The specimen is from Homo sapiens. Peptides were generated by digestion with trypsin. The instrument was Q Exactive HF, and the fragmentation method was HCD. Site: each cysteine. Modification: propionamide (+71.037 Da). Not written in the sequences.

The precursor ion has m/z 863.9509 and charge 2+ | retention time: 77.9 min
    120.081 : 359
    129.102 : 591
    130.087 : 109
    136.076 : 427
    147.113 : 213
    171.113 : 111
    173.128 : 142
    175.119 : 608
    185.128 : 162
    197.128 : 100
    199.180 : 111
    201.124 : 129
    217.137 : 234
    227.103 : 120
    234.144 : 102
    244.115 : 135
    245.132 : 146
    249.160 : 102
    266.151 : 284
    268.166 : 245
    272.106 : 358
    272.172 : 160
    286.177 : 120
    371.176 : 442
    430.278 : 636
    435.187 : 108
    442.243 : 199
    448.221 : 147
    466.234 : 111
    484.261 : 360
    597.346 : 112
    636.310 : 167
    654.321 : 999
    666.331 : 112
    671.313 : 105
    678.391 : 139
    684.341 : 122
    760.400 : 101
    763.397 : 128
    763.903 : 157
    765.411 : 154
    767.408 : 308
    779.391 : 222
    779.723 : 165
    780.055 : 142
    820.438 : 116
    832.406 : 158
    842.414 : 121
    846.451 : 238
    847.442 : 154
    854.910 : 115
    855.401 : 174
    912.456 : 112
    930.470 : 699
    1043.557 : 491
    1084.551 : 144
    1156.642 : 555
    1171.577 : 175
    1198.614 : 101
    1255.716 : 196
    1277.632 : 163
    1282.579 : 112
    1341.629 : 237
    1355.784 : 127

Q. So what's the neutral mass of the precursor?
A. Take the m/z, subtract 1.00728, multiply what remains by 2, and you get 1725.887 Da.

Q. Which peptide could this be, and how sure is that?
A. EAPCVLIYIPDGHTK
Conf.: 99%

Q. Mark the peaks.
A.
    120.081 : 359 ?
    129.102 : 591 y1-H2O
    130.087 : 109 y1-NH3
    136.076 : 427 imm(Y)
    147.113 : 213 y1
    171.113 : 111 ?
    173.128 : 142 ?
    175.119 : 608 ?
    185.128 : 162 ?
    197.128 : 100 ?
    199.180 : 111 ?
    201.124 : 129 ?
    217.137 : 234 ?
    227.103 : 120 ?
    234.144 : 102 ?
    244.115 : 135 ?
    245.132 : 146 ?
    249.160 : 102 ?
    266.151 : 284 ?
    268.166 : 245 ?
    272.106 : 358 ?
    272.172 : 160 ?
    286.177 : 120 ?
    371.176 : 442 int PCV
    430.278 : 636 ?
    435.187 : 108 ?
    442.243 : 199 y4
    448.221 : 147 ?
    466.234 : 111 ?
    484.261 : 360 int PCVL
    597.346 : 112 int PCVLI
    636.310 : 167 y6-H2O
    654.321 : 999 y6
    666.331 : 112 b6-H2O
    671.313 : 105 ?
    678.391 : 139 ?
    684.341 : 122 b6
    760.400 : 101 ?
    763.397 : 128 ?
    763.903 : 157 y13^2
    765.411 : 154 ?
    767.408 : 308 y7
    779.391 : 222 ?
    779.723 : 165 ?
    780.055 : 142 ?
    820.438 : 116 ?
    832.406 : 158 ?
    842.414 : 121 ?
    846.451 : 238 ?
    847.442 : 154 ?
    854.910 : 115 ?
    855.401 : 174 ?
    912.456 : 112 y8-H2O
    930.470 : 699 y8
    1043.557 : 491 y9
    1084.551 : 144 ?
    1156.642 : 555 y10
    1171.577 : 175 ?
    1198.614 : 101 ?
    1255.716 : 196 y11
    1277.632 : 163 ?
    1282.579 : 112 ?
    1341.629 : 237 ?
    1355.784 : 127 ?

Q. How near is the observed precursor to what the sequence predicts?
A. Theoretical m/z 863.9453; mass error +6.5 ppm.

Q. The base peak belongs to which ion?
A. The ion at m/z 654.321 is y6, corresponding to the last 6 residues (PDGHTK), charge 1+.